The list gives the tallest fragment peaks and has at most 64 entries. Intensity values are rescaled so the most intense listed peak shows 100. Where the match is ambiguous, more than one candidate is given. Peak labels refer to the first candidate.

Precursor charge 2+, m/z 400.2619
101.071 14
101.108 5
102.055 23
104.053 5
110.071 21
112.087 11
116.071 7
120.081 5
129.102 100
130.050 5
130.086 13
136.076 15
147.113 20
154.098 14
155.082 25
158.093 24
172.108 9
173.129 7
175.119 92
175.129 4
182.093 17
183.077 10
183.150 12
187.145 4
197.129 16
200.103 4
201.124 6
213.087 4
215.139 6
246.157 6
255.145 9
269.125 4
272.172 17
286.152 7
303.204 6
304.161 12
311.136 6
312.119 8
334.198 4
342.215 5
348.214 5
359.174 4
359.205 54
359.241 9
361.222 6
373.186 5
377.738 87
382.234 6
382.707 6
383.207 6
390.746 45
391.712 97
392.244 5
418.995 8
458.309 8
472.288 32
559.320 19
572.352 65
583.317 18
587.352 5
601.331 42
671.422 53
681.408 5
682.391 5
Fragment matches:
m/z 175.119: y1
m/z 246.157: y2
m/z 359.241: y3
m/z 458.309: y4
m/z 572.352: y5
m/z 671.422: y6
m/z 342.215: b3
m/z 158.093: y1-17
m/z 101.108: a1
m/z 112.087: R-17 immonium
Putative peptide: KVNVLAR
Confidence in the match: 99%
Other candidates: nothing close
Modified residues: none
Elemental formula: C35H66N12O9
Precursor mass error: +2.1 ppm
Share of listed intensity explained: 24%
Bonds covered: 6 of 6
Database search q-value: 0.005

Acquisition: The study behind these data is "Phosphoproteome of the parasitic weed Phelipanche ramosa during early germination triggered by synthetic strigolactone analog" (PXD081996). Conditions of this sample: organism: Phelipanche ramosa; material: seeds. The peptides come from proteins digested with trypsin. MS2 spectra: HCD, acquired on Orbitrap Exploris 240.